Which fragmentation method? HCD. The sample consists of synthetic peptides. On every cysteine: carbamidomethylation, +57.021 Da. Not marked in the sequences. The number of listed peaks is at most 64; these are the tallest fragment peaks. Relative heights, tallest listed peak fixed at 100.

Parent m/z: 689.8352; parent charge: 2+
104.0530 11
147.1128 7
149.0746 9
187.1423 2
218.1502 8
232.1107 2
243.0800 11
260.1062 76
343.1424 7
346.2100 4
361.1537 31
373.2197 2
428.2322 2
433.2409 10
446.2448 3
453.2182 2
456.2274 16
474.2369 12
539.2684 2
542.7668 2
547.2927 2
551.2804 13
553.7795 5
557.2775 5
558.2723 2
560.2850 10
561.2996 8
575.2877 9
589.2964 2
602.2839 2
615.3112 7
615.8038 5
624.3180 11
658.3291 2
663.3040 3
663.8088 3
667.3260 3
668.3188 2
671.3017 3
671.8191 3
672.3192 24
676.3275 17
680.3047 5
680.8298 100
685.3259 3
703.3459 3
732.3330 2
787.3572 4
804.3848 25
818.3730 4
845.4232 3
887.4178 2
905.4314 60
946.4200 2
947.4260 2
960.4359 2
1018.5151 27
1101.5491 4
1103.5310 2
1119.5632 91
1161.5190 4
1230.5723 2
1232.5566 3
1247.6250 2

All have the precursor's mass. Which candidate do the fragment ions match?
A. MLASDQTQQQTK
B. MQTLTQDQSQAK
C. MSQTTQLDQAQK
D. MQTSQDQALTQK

B fits best. Matched b and y ions per candidate: 4 for A, 22 for B, 6 for C and 9 for D.

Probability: 99%
Identified fragments: [(104.0530, "imm(M)"), (147.1128, "y1"), (218.1502, "y2"), (232.1107, "a2"), (243.0800, "b2-NH3"), (260.1062, "b2"), (343.1424, "b3-H2O"), (346.2100, "y3"), (361.1537, "b3"), (433.2409, "y4"), (446.2448, "a4"), (453.2182, "y8++"), (456.2274, "b4-H2O"), (474.2369, "b4"), (547.2927, "a5"), (551.2804, "y10-H2O++"), (557.2775, "b5-H2O"), (560.2850, "y10++"), (561.2996, "y5"), (575.2877, "b5"), (615.3112, "y11-H2O++"), (615.8038, "y11-NH3++"), (624.3180, "y11++"), (676.3275, "y6"), (680.8298, "p-H2O++"), (703.3459, "b6"), (787.3572, "y7-NH3"), (804.3848, "y7"), (818.3730, "b7"), (887.4178, "y8-H2O"), (905.4314, "y8"), (1018.5151, "y9"), (1101.5491, "y10-H2O"), (1119.5632, "y10"), (1161.5190, "b10"), (1232.5566, "b11"), (1247.6250, "y11")]